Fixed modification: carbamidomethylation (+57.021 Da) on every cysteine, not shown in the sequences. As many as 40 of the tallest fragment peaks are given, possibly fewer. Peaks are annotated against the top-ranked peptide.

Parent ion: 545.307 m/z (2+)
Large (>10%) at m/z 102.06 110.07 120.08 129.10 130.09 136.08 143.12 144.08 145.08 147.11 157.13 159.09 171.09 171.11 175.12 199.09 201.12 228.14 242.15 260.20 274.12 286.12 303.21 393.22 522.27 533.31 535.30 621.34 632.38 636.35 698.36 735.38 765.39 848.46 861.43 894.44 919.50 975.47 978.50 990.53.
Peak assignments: 175.12 y1 +R, 393.22 y3 +AF, 522.27 y4 +E, 621.34 y5 +V, 735.38 y6 +N, 848.46 y7 +L, 919.50 y8 +A, 990.53 y9 +A, 171.11 b2 +VA, 242.15 b3 +A, 143.12 a2, 228.14 int(LN), 102.06 Imm-E, 120.08 Imm-F
Sequences that fit:
- VAALNVEAFR, 0.99
Formula: C49H80N14O14
Calculated monoisotopic mass: 1088.5978 Da
Share of listed intensity explained: 46%
Bond coverage: 8 of 9
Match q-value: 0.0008
Order not fixed by the main ion series: A8-F9

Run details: The digesting enzyme was trypsin. Multiply charged fragments may be listed at their singly charged m/z, since the data were charge-deconvoluted.